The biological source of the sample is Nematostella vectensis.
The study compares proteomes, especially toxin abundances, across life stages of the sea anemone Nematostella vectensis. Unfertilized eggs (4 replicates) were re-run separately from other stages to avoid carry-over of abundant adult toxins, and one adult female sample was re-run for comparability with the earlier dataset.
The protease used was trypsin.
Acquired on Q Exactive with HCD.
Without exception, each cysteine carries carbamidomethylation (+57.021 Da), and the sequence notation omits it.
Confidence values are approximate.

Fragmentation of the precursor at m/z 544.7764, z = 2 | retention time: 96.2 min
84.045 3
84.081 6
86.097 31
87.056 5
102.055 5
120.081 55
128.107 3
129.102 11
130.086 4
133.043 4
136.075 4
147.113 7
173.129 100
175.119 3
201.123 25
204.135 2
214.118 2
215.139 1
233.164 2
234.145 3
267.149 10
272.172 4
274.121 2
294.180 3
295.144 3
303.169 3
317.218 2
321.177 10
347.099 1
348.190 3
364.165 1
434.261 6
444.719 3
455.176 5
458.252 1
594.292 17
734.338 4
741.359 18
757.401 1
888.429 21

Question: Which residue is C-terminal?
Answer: K, that is, lysine.

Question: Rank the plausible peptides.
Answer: SLFFCLSSK [0.99]

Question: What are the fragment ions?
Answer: 84.081 -> imm. K-NH3 | 86.097 -> imm. L/I | 120.081 -> imm. F | 129.102 -> y1-H2O | 130.086 -> y1-NH3 | 133.043 -> imm. C(cam) | 147.113 -> y1 | 173.129 -> a2 | 201.123 -> b2 | 234.145 -> y2 | 267.149 -> int. FF-CO | 274.121 -> int. CL | 295.144 -> int. FF | 303.169 -> y3-H2O | 321.177 -> y3 | 348.190 -> b3 | 434.261 -> y4 | 444.719 -> y7++ | 455.176 -> int. FFC | 594.292 -> y5 | 741.359 -> y6 | 888.429 -> y7